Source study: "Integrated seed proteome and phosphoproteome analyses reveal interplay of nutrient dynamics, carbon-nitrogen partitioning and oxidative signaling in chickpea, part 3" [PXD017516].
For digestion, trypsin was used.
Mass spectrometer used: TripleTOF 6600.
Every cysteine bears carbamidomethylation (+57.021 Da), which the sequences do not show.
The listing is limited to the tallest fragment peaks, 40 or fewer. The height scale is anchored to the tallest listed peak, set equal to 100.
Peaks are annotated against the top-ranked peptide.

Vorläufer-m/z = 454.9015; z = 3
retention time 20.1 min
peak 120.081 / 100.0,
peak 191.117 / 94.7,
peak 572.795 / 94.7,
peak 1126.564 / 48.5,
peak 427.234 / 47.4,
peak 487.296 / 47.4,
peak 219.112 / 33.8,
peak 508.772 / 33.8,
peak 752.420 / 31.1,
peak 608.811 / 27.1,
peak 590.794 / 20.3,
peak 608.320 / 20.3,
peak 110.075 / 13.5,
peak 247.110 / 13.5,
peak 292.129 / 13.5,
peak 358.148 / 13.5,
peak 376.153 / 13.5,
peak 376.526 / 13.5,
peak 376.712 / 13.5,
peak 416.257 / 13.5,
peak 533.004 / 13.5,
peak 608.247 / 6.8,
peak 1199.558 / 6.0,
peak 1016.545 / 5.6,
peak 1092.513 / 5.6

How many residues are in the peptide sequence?
It has 13 residues.

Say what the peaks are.
416.257: y4, 487.296: y5 +A, 752.420: y8 +GAH, 376.712: y8++, 427.234: y9++ +T, 1016.545: y10 +Y, 508.772: y10++, 572.795: y11++ +Q, 608.320: y12++ +A, 219.112: b2 +FA, 1126.564: y11-H2O, 191.117: a2, 292.129: int(QY), 120.081: F immonium

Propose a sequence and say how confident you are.
FAQYTGAHAIAGR
Estimated confidence: 99%

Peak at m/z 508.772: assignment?
It is y10++ at m/z 508.772: the last 10 residues (YTGAHAIAGR), charge 2+.